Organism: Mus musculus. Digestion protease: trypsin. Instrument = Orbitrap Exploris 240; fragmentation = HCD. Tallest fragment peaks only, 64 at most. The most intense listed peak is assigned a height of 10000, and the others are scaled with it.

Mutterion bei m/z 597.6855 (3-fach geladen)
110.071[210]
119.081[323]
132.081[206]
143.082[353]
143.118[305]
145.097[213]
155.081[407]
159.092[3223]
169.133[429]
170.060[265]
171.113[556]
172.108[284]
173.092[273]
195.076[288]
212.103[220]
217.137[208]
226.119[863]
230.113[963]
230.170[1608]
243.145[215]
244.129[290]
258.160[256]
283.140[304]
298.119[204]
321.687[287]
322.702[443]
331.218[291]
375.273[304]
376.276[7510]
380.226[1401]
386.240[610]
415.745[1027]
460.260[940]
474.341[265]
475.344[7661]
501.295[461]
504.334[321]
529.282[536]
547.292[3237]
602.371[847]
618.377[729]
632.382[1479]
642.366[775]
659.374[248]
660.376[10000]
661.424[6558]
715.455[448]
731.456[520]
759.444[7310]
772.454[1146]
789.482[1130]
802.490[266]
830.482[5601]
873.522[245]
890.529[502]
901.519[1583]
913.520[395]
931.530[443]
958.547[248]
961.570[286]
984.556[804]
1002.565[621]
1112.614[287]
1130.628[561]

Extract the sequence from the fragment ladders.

The precursor has m/z 597.6855 and charge 3+, which gives a neutral mass of 1790.035 Da.

y ladder, starting at 19.018 for water plus a proton, read from the C-terminus:
y1 376.276: +357.258 = K(+229.16)
y2 475.344: +99.068 = V
y3 661.424: +186.080 = W
y4 789.482: +128.058 = Q
y5 890.529: +101.047 = T
y6 961.570: +71.041 = A
Subtracting the last y ion from MH+: 829.47 = residues not identified by this step

b-ion series, N-terminus onward, starting at 1.007 (a proton):
b1 331.218: +330.211 = T with the terminal +229.16
b2 460.260: +129.042 = E
b3 547.292: +87.032 = S
b4 660.376: +113.084 = L/I
b5 759.444: +99.068 = V
b6 830.482: +71.038 = A
b7 901.519: +71.037 = A
b8 1002.565: +101.046 = T
b9 1130.628: +128.063 = Q
Final b -> MH+ less water: 642.40 = residues not identified by this step

The peptide that matches is [+229.1629]-TESIVAATQWVK[+229.1629], with a calculated mass of 1790.034 Da. Note that the steps do not separate L from I.

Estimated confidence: 0.99
Identified fragments: 143.082 int AA | 143.118 int VA-28 | 145.097 int AT-28 | 155.081 int AT-18 | 159.092 imm W | 171.113 int VA | 173.092 int AT | 212.103 int TQ-18 | 226.119 int AAT-18 | 230.113 int TQ | 230.170 intact tag | 244.129 int AAT | 322.702 y3-17^2 | 331.218 b1 | 376.276 y1 | 460.260 b2 | 475.344 y2 | 529.282 b3-18 | 547.292 b3 | 632.382 a4 | 642.366 b4-18 | 660.376 b4 | 661.424 y3 | 759.444 b5 | 772.454 y4-17 | 789.482 y4 | 802.490 a6 | 830.482 b6 | 873.522 a7 | 890.529 y5 | 901.519 b7 | 961.570 y6 | 984.556 b8-18 | 1002.565 b8 | 1112.614 b9-18 | 1130.628 b9